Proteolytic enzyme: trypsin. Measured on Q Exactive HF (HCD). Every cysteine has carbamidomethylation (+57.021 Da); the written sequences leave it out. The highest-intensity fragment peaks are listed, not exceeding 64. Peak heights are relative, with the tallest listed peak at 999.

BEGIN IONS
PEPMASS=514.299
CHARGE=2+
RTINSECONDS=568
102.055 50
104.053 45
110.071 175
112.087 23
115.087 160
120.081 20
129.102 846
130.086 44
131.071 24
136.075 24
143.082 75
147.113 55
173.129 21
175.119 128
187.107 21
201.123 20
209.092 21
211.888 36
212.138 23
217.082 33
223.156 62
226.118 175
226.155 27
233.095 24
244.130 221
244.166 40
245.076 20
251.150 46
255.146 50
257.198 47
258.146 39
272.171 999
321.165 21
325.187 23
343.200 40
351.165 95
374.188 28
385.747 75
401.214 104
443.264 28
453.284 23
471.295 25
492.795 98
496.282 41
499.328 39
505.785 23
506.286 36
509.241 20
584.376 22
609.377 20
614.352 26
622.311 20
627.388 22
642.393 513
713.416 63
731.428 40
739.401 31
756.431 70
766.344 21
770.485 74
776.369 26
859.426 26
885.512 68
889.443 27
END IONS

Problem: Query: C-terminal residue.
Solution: R, that is, arginine.

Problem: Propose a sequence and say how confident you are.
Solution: [+43.0058]-VDKKIEPR
Match confidence: very likely
Lower-ranked matches: none in contention

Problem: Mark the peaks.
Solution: 272.171 (y2); 642.393 (y5); 244.130 (internal DK); 115.087 (a1); 175.119 (y1); 401.214 (y3); 143.082 (b1); 385.747 (y6²⁺); 770.485 (y6); 756.431 (b6); 885.512 (y7); 255.146 (y2-NH3); 102.055 (E immonium); 257.198 (internal KK); 496.282 (b4-H2O); 739.401 (b6-NH3); 443.264 (y7²⁺); 505.785 (prec-NH3²⁺); 112.087 (R-NH3 immonium); 627.388 (b5); 609.377 (b5-H2O)

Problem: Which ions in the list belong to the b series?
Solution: b1, b5 and b6.

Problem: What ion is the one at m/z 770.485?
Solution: Ion y6 is the peak at m/z 770.485: the last 6 residues (KKIEPR), charge 1+.

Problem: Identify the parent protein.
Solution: Immunoglobulin heavy constant gamma 2A (Ighg2a, P01865), residues 92 to 99; it is shared, with other genes numbering 8.

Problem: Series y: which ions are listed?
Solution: y1, y2, y3, y5, y6 and y7.